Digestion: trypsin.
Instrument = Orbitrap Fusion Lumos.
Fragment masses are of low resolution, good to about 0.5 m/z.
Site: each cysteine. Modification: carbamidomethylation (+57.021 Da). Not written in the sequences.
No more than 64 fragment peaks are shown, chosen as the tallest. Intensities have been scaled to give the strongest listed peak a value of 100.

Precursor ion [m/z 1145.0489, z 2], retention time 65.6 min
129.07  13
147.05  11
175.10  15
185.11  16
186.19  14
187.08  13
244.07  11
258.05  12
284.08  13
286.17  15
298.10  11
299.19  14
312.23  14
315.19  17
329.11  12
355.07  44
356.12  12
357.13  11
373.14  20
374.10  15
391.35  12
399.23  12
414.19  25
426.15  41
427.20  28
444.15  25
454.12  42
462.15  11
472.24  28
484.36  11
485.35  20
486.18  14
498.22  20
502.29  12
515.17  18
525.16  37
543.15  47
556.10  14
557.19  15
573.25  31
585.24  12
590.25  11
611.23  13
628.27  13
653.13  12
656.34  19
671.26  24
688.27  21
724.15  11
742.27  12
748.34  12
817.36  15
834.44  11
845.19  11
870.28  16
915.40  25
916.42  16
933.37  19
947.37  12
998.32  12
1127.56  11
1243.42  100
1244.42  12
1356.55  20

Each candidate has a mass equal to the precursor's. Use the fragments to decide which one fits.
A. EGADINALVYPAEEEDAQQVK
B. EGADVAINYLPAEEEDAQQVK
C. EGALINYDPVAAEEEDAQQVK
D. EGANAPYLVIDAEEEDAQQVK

B, that is, EGADVAINYLPAEEEDAQQVK.

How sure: secure, 99%
Matched peaks: 129.07 (y1-H2O+) | 147.05 (y1+) | 258.05 (b3+) | 355.07 (b4-H2O+) | 373.14 (b4+) | 444.15 (a5+) | 454.12 (b5-H2O+) | 472.24 (b5+) | 502.29 (y4+) | 515.17 (a6+) | 525.16 (b6-H2O+) | 543.15 (b6+) | 573.25 (y5+) | 628.27 (a7+) | 656.34 (b7+) | 671.26 (y6-NH3+) | 688.27 (y6+) | 742.27 (a8+) | 817.36 (y7+) | 915.40 (b9-H2O+) | 933.37 (b9+) | 1243.42 (y11+) | 1244.42 (y11+ isotope) | 1356.55 (y12+)